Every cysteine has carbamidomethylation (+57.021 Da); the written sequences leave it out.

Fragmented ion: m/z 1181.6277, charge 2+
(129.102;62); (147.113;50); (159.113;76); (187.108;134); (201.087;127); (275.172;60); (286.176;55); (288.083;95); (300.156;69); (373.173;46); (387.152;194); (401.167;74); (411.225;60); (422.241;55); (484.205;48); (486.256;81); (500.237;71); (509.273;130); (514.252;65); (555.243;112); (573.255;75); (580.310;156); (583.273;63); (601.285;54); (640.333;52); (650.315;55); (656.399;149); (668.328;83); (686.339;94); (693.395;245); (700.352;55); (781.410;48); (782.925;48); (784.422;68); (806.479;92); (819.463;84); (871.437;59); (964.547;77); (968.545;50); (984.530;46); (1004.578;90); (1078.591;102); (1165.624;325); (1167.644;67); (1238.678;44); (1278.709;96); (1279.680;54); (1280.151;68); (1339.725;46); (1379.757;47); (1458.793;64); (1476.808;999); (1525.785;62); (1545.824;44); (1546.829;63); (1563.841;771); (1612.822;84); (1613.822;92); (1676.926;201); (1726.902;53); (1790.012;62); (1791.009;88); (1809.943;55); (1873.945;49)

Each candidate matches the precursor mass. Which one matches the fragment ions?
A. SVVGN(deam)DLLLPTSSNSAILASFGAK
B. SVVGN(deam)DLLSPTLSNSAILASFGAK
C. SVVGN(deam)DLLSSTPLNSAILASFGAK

B, sequence SVVGN(deam)DLLSPTLSNSAILASFGAK. Matching b and y ions: 17 for A, 20 for B and 17 for C.

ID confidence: confident, 99%
Fragment assignments: 147.113 y1; 275.172 y3; 422.241 y4; 509.273 y5; 580.310 y6; 693.395 y7; 806.479 y8; 964.547 y10; 1078.591 y11; 1165.624 y12; 1278.709 y13; 1379.757 y14; 1476.808 y15; 1563.841 y16; 1676.926 y17; 1790.012 y18; 187.108 b2; 286.176 b3; 573.255 b6; 686.339 b7; 129.102 y1-H2O; 1458.793 y15-H2O; 1545.824 y16-H2O; 555.243 b6-H2O; 668.328 b7-H2O; 781.410 b8-H2O; 159.113 a2; 288.083 int(GN(deam)D); 387.152 int(VGN(deam)D); 401.167 int(GN(deam)DL); 1546.829 y16-H2O isotope; 1791.009 y18 isotope